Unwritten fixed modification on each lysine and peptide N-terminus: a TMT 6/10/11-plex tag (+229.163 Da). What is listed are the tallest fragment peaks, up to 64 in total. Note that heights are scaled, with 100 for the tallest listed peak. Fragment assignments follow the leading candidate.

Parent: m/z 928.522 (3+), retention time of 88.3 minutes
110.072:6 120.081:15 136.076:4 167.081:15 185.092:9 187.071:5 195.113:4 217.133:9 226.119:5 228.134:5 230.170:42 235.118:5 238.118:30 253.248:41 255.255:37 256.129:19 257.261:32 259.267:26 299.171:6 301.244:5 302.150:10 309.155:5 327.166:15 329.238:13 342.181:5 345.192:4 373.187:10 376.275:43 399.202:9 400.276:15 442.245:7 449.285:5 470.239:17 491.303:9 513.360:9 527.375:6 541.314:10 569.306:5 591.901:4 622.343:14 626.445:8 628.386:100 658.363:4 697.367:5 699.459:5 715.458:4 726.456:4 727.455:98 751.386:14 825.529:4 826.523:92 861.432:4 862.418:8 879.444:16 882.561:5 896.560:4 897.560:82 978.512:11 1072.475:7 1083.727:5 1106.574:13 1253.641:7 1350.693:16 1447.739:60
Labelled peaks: y1 = 376.275 | y2 = 491.303 | y3 = 622.343 | y4 = 751.386 | y5 = 879.444 | y6 = 978.512 | y8 = 1106.574 | y9 = 1253.641 | y10 = 1350.693 | y11 = 1447.739 | b1 = 329.238 | b2 = 400.276 | b3 = 513.360 | b4 = 628.386 | b5 = 727.455 | b6 = 826.523 | b7 = 897.560 | y5-H2O = 861.432 | y5-NH3 = 862.418 | a1 = 301.244 | a5 = 699.459 | int(PS-H2O) = 167.081 | int(PS) = 185.092 | int(PP) = 195.113 | int(VQ) = 228.134 | int(APS-H2O) = 238.118 | int(APS) = 256.129 | int(AVQ) = 299.171 | int(PFG) = 302.150 | int(APSA) = 327.166 | int(PPF) = 342.181 | int(PFGA) = 373.187 | int(PPFG) = 399.202 | int(PPFGA) = 470.239 | int(PPFGAV) = 569.306 | imm. F = 120.081 | whole tag = 230.170
Peptide candidates:
- VALDVVAPSAALPPFGAVQEMDK	0.99
Modified residues: only the fixed ones
Elemental formula: C121[13C]8H209N27[15N]2O36S
Intensity explained: 77%
Bonds covered: 17 of 22
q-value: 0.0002

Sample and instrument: Sample origin: Lathyrus oleraceus subsp. oleraceus. Sample conditions: material: seed protein isolate. The peptides come from proteins digested with trypsin. The measurements were made on Q Exactive.